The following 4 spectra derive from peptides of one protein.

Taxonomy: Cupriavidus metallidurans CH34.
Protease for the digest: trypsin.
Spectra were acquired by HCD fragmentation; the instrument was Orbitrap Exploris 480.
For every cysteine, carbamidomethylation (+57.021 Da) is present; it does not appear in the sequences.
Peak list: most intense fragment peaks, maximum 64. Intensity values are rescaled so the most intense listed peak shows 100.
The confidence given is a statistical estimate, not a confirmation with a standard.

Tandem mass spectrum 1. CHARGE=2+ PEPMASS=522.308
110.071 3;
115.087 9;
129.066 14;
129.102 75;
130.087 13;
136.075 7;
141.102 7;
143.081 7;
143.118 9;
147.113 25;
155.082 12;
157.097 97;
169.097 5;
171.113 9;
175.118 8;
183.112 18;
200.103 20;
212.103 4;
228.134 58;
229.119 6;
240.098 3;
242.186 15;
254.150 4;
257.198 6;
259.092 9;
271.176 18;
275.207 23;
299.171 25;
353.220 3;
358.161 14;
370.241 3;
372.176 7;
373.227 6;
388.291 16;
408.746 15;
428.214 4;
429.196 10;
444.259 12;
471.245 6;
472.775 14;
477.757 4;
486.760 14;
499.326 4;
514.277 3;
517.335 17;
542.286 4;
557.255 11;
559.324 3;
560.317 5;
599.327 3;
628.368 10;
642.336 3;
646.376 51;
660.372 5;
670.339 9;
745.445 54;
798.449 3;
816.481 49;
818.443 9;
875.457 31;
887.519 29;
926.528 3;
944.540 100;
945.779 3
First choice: VGAAVEELKK (very strong, 99%)
What each peak is:
m/z 115.087: AA-CO internal
m/z 129.066: GA internal
m/z 129.102: a2
m/z 130.087: y1-NH3
m/z 143.081: AA internal
m/z 143.118: AV-CO internal
m/z 147.113: y1
m/z 157.097: b2
m/z 171.113: AV internal
m/z 200.103: GAA internal
m/z 228.134: b3
m/z 229.119: VE internal
m/z 242.186: LK internal
m/z 257.198: y2-H2O
m/z 259.092: EE internal
m/z 271.176: a4
m/z 275.207: y2
m/z 299.171: b4
m/z 358.161: VEE internal
m/z 372.176: EEL internal
m/z 373.227: y6(2+)
m/z 388.291: y3
m/z 408.746: y7(2+)
m/z 429.196: AVEE internal
m/z 444.259: y8(2+)
m/z 471.245: VEEL internal
m/z 472.775: y9(2+)
m/z 499.326: y4-H2O
m/z 517.335: y4
m/z 628.368: y5-H2O
m/z 646.376: y5
m/z 745.445: y6
m/z 816.481: y7
m/z 887.519: y8
m/z 926.528: y9-H2O
m/z 944.540: y9

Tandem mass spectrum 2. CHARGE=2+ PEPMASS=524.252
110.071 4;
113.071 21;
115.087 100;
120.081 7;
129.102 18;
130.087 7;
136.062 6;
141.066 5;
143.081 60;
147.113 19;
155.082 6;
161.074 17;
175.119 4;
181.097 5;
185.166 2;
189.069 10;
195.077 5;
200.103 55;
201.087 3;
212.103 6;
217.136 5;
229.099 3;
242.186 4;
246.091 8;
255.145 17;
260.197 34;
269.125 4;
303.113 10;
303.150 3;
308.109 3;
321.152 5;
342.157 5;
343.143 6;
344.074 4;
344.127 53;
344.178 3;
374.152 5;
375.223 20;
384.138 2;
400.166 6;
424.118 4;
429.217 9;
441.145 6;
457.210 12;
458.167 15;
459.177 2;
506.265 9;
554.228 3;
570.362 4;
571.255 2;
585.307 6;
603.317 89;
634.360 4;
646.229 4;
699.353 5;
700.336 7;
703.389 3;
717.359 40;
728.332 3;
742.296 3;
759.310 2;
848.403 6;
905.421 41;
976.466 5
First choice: AAGMNPMDLK (very strong, 99%)
What each peak is:
m/z 115.087: a2
m/z 129.102: y1-H2O
m/z 130.087: y1-NH3
m/z 143.081: b2
m/z 147.113: y1
m/z 161.074: GM-CO internal
m/z 189.069: GM internal
m/z 200.103: b3
m/z 212.103: NP internal
m/z 229.099: PM internal
m/z 242.186: y2-H2O
m/z 246.091: MN internal
m/z 260.197: y2
m/z 303.113: GMN internal
m/z 343.143: MNP internal
m/z 344.127: PMD internal
m/z 374.152: AGMN internal
m/z 375.223: y3
m/z 400.166: GMNP internal
m/z 457.210: PMDL internal
m/z 458.167: NPMD internal
m/z 506.265: y4
m/z 585.307: y5-H2O
m/z 603.317: y5
m/z 699.353: y6-H2O
m/z 700.336: y6-NH3
m/z 717.359: y6
m/z 848.403: y7
m/z 905.421: y8
m/z 976.466: y9

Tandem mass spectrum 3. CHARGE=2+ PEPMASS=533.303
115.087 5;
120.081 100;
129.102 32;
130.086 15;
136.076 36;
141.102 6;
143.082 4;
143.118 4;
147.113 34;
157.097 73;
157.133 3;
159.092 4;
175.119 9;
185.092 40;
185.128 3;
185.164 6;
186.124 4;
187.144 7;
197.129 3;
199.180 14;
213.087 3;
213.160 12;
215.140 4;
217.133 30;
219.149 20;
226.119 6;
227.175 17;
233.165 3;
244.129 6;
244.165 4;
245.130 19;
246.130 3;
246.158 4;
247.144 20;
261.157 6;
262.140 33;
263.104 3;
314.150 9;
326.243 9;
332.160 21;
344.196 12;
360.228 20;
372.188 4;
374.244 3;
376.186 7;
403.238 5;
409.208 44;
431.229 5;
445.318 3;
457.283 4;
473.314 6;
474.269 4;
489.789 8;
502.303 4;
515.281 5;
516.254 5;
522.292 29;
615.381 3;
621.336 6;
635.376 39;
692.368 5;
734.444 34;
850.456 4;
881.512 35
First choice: SPFVLLFDK (very strong, 99%)
What each peak is:
m/z 120.081: immonium F
m/z 129.102: y1-H2O
m/z 130.086: y1-NH3
m/z 147.113: y1
m/z 157.097: a2
m/z 185.092: b2
m/z 185.164: VL-CO internal
m/z 199.180: LL-CO internal
m/z 213.160: VL internal
m/z 217.133: PF-CO internal
m/z 219.149: FV-CO internal
m/z 227.175: LL internal
m/z 233.165: LF-CO internal
m/z 244.129: y2-H2O
m/z 245.130: PF internal
m/z 247.144: FV internal
m/z 261.157: LF internal
m/z 262.140: y2
m/z 263.104: FD internal
m/z 314.150: b3-H2O
m/z 326.243: VLL internal
m/z 332.160: b3
m/z 344.196: PFV internal
m/z 360.228: FVL internal
m/z 374.244: LLF internal
m/z 376.186: LFD internal
m/z 409.208: y3
m/z 431.229: b4
m/z 457.283: PFVL internal
m/z 473.314: FVLL internal
m/z 489.789: y8(2+)
m/z 522.292: y4
m/z 635.376: y5
m/z 734.444: y6
m/z 881.512: y7

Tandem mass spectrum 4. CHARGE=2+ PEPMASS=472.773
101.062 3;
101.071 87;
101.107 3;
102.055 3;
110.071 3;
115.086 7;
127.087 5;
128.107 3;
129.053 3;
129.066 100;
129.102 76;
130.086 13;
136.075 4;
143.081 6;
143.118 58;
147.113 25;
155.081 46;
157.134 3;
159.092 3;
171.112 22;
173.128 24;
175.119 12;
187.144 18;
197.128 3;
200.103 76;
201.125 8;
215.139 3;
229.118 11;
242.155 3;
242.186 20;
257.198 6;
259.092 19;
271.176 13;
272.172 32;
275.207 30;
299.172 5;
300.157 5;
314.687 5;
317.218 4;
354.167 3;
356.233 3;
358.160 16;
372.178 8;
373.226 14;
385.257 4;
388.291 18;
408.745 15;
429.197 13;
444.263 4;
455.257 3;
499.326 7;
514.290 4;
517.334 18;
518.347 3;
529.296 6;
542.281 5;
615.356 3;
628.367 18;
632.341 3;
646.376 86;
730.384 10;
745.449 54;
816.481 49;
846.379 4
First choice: GAAVEELKK (very strong, 99%)
What each peak is:
m/z 101.071: a2
m/z 101.107: immonium K
m/z 102.055: immonium E
m/z 115.086: AA-CO internal
m/z 129.066: b2
m/z 129.102: y1-H2O
m/z 130.086: y1-NH3
m/z 143.081: AA internal
m/z 143.118: AV-CO internal
m/z 147.113: y1
m/z 171.112: AV internal
m/z 200.103: b3
m/z 201.125: VE-CO internal
m/z 229.118: VE internal
m/z 242.186: LK internal
m/z 257.198: y2-H2O
m/z 259.092: EE internal
m/z 271.176: a4
m/z 275.207: y2
m/z 299.172: b4
m/z 300.157: AVE internal
m/z 314.687: y5-H2O(2+)
m/z 354.167: EEL-H2O internal
m/z 358.160: VEE internal
m/z 372.178: EEL internal
m/z 373.226: y6(2+)
m/z 388.291: y3
m/z 408.745: y7(2+)
m/z 429.197: AVEE internal
m/z 444.263: y8(2+)
m/z 499.326: y4-H2O
m/z 517.334: y4
m/z 628.367: y5-H2O
m/z 646.376: y5
m/z 745.449: y6
m/z 816.481: y7

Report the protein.
Chaperonin GroEL (groEL, Q1LQS4).

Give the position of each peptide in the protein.
AAGMNPMDLK (108-117), VGAAVEELKK (124-133), GAAVEELKK (125-133), SPFVLLFDK (217-225).

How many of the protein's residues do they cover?
29 of 547 residues (5%).